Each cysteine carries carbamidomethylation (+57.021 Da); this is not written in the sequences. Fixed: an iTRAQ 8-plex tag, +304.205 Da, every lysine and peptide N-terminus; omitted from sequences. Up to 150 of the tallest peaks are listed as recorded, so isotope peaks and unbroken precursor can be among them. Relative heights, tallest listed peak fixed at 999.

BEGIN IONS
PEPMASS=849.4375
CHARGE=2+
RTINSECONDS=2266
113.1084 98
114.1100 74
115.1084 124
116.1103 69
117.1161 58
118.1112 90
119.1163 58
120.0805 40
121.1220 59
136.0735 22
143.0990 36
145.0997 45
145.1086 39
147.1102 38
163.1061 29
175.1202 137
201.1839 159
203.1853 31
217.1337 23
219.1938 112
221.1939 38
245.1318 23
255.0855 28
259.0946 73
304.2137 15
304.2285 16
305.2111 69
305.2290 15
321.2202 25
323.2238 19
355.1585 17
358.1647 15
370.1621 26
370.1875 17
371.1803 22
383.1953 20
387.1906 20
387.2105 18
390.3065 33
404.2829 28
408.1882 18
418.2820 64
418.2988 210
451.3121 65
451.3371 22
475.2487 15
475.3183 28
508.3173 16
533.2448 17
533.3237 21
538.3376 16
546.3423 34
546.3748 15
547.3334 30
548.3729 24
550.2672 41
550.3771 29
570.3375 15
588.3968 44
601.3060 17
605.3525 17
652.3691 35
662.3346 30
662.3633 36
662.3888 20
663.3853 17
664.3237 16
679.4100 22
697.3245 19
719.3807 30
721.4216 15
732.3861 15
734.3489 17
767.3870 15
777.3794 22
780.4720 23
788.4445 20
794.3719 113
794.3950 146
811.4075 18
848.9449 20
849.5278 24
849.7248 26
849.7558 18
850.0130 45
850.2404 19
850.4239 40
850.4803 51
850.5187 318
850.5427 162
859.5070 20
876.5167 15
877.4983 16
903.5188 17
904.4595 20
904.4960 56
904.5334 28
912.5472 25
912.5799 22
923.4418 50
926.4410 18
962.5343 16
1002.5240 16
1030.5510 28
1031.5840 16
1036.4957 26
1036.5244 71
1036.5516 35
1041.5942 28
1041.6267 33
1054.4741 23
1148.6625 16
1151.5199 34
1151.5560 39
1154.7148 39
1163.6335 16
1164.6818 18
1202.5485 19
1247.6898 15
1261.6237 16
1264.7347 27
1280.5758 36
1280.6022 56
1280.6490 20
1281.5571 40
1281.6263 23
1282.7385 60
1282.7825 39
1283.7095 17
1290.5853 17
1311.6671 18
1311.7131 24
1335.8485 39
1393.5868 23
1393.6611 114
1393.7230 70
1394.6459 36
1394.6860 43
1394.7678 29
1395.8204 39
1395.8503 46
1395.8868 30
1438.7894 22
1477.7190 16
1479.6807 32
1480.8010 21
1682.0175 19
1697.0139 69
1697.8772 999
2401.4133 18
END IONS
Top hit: IEDLEPFYPDR
Confidence: 99%
Runners-up: none
Elemental formula: C71[13C]7H116N17[15N]O24
Monoisotopic mass: 1696.8615 Da
Matched intensity: 23%
Protein match: signal-recognition-particle GTPase (Ahy_A06g028200, A0A445CQI5)
Residues: 407-417
Precursor neutral mass: 1696.860 Da
Residues whose order the peaks leave open: P9-D10
Labelled peaks:
  113.11 tag reporter
  114.11 tag reporter
  115.11 tag reporter
  116.11 tag reporter
  117.12 tag reporter
  118.11 tag reporter
  119.12 tag reporter
  121.12 tag reporter
  136.07 Imm-Y
  175.12 y1
  305.21 intact tag
  387.19 y3
  390.31 a1
  418.30 b1
  533.24 y4-NH3
  547.33 b2
  550.27 y4
  662.36 b3
  697.32 y5
  794.37 y6
  904.50 b5
  923.44 y7
  1036.50 y8
  1151.52 y9
  1280.58 y10
  1311.67 b8

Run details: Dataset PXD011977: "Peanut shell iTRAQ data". In terms of species, the sample is from Arachis hypogaea. The sample: run type: fraction series; material: shell; extract: high-pH reversed-phase peptide fraction; itraq channels: mixed treatment conditions. The digestion used trypsin. Instrument: TripleTOF 5600.